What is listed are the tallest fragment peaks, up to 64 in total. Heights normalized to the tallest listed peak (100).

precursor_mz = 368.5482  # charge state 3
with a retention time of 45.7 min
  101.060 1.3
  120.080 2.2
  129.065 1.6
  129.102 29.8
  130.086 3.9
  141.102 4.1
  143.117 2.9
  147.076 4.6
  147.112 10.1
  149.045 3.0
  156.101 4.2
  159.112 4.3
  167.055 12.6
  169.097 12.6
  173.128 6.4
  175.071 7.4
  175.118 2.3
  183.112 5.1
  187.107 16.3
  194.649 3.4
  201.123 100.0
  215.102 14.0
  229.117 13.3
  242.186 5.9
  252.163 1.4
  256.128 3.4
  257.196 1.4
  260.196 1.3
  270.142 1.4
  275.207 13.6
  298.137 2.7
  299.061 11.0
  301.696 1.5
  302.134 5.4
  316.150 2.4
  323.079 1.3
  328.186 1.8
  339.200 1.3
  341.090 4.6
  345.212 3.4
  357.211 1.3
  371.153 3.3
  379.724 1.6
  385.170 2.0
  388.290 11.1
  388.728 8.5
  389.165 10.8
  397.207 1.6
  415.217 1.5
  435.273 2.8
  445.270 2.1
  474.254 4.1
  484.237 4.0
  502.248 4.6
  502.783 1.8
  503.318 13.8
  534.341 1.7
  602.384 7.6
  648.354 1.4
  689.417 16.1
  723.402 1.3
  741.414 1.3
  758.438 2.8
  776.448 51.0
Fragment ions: int(IS) 201.123 | y7 776.448 | y1-H2O 129.102 | a2 187.107 | y6 689.417 | b2 215.102 | y4 503.318 | y2 275.207 | int(DI) 229.117 | y3 388.290 | int(SSVD) 389.165 | y1 147.112 | y7²⁺ 388.728 | y5 602.384 | int(SS) 175.071 | int(IS-CO) 173.128 | int(LK) 242.186 | int(SVD) 302.134 | int(IS-H2O) 183.112 | int(SS-CO) 147.076 | b5 502.248 | a5 474.254 | b5-H2O 484.237 | y1-NH3 130.086 | y3²⁺ 194.649 | y6²⁺ 345.212 | y7-H2O 758.438 | int(DIS-H2O) 298.137 | int(DIS) 316.150 | y8²⁺ 445.270 | y9²⁺ 502.783 | b3 328.186 | y7-H2O²⁺ 379.724 | b4-H2O 397.207 | y5²⁺ 301.696 | b4 415.217 | y2-H2O 257.196 | y4²⁺ 252.163 | int(DLK) 357.211
Match: VDISSVDLKK
Estimated probability: 99%
Not ruled out: -
Modifications: none
Chemical formula: C48H86N12O17
Monoisotopic mass: 1102.6234 Da
Mass error: -0.6 ppm
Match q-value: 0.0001
Species: Marchantia polymorpha
Measured neutral mass: 1102.623 Da
Residues whose order the peaks leave open: none

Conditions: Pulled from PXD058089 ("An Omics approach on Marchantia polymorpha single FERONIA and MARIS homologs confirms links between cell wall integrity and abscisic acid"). Origin (species): Marchantia polymorpha. Sample details: run type: fraction series; material: thallus with rhizoids; pooled conditions: Tak-1, Tak-2, Mpfer-1, Mpmri-1; extract: strong cation exchange fractionation; fraction: SCX fraction 5. Peptides were generated by digestion with trypsin. The fragmentation method was HCD, and the measurements were made on Q Exactive Plus.